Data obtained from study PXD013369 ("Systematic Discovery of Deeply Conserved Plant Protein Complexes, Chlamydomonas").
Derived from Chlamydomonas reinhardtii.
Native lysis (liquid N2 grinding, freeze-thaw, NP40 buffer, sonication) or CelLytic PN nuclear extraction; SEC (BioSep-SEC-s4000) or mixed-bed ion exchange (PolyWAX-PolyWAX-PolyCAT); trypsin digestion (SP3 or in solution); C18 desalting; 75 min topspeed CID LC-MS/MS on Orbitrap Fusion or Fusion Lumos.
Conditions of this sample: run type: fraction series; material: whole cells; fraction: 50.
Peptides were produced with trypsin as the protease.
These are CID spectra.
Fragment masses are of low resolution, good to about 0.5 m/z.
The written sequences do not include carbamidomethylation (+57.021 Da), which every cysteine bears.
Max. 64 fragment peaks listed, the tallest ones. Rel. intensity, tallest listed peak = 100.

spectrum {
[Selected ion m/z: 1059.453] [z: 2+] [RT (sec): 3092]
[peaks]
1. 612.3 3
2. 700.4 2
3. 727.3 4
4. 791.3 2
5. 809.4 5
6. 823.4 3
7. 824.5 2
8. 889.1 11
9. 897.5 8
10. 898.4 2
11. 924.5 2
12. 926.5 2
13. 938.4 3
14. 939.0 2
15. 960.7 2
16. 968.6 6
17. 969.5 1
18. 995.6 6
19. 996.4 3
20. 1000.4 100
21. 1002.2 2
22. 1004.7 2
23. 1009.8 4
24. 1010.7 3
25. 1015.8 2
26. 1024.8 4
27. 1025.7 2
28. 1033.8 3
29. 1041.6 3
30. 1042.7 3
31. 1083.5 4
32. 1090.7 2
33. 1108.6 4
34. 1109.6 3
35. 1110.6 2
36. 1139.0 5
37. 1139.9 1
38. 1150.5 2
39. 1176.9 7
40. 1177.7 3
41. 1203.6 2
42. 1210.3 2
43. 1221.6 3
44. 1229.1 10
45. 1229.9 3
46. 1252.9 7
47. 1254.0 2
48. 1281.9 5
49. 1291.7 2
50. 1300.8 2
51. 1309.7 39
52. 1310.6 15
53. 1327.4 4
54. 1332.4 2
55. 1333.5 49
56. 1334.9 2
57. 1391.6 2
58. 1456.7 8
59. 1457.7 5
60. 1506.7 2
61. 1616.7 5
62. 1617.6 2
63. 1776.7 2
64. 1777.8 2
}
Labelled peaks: y5 = 612.3 | y6 = 727.3 | b6 = 809.4 | y7-NH3 = 823.4 | y7-NH3 M+1 = 824.5 | y15^2 = 889.1 | y8 = 897.5 | y8 M+1 = 898.4 | y16^2 = 938.4 | y9 = 968.6 | y9 M+1 = 969.5 | y10 = 1083.5 | b10-H2O = 1203.6 | b10 = 1221.6 | y12 = 1309.7 | y12 M+1 = 1310.6 | b12 = 1391.6 | y13 = 1456.7 | y13 M+1 = 1457.7 | y14 = 1616.7 | y14 M+1 = 1617.6 | y15 = 1776.7 | y15 M+1 = 1777.8
Best match: ELVCCFPEDAGLDSACFK
Assignment confidence: very strong
Modified residues: only the fixed ones | Elemental formula: C90H136N22O31S3 | Monoisotopic mass: 2116.8904 Da | Explained intensity: 34% | Bonds covered: 10 of 17 | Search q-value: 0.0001 | Protein match: NADH:ubiquinone reductase (non-electrogenic) (CHLRE_19g750547v5, A0A2K3CNE3) | Location: 162-179